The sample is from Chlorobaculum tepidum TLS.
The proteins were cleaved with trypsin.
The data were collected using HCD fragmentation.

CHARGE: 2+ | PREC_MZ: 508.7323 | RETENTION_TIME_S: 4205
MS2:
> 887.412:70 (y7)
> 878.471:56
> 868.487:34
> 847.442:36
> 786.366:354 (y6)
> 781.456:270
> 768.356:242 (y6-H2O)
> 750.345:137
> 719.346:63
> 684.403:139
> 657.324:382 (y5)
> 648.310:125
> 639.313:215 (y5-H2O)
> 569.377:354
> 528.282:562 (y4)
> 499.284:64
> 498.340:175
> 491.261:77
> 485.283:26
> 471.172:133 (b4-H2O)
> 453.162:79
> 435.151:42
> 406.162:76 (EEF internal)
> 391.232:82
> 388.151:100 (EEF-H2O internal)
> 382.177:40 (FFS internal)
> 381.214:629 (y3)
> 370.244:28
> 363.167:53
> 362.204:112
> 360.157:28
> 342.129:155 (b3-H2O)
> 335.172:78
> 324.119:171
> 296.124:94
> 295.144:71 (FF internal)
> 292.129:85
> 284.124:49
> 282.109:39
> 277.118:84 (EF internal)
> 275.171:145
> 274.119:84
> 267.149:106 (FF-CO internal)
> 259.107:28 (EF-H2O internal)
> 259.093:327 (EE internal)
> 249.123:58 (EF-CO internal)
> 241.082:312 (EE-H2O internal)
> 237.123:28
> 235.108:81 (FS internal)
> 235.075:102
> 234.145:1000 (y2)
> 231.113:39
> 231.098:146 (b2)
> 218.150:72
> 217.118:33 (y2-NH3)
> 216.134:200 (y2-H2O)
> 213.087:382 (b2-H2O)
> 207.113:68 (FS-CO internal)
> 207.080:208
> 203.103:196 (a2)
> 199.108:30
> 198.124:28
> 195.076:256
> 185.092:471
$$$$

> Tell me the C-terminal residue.
K, lysine.

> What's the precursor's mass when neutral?
It is 1015.450 Da, since (m/z − 1.00728) × 2 gives that value.

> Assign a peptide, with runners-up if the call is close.
ETEEFFSK
P(correct): 0.99
Looks chimeric with: M(ox)SPDAPIIR [z=2] - b2 235.08, y4 498.34, y5 569.38, y6 684.40, y7 781.46, y8 868.49